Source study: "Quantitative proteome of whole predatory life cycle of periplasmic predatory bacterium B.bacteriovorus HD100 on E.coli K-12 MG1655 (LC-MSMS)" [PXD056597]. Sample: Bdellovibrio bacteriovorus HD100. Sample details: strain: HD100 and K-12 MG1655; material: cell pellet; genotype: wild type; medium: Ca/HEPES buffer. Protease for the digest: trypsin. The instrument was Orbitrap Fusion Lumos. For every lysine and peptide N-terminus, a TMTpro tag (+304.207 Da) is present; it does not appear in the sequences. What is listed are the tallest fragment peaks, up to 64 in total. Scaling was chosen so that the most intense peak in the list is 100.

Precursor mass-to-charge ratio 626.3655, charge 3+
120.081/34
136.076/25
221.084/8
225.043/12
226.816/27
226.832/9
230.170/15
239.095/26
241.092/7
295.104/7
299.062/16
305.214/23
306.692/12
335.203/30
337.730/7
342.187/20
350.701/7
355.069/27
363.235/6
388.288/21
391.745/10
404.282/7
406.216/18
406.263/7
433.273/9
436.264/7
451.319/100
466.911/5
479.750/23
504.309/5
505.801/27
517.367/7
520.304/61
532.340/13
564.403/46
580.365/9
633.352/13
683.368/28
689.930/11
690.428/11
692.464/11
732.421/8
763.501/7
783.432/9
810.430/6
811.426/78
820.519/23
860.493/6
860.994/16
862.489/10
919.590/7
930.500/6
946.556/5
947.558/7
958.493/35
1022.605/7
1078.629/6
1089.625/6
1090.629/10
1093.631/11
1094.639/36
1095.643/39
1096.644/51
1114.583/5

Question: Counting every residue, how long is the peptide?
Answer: The peptide is 11 residues long.

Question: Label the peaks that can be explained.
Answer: immonium F (120.081), immonium Y (136.076), intact tag (305.214), b1 (406.263), y1 (451.319), b2 (520.304), y2 (564.403), b3 (683.368), y3 (692.464), y4 (763.501), a4 (783.432), b4 (811.426), y5 (820.519), y6 (919.590), a5 (930.500), b5 (958.493), b7 (1114.583)

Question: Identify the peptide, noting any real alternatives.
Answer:
1. TNYQFVGAQLK: 0.99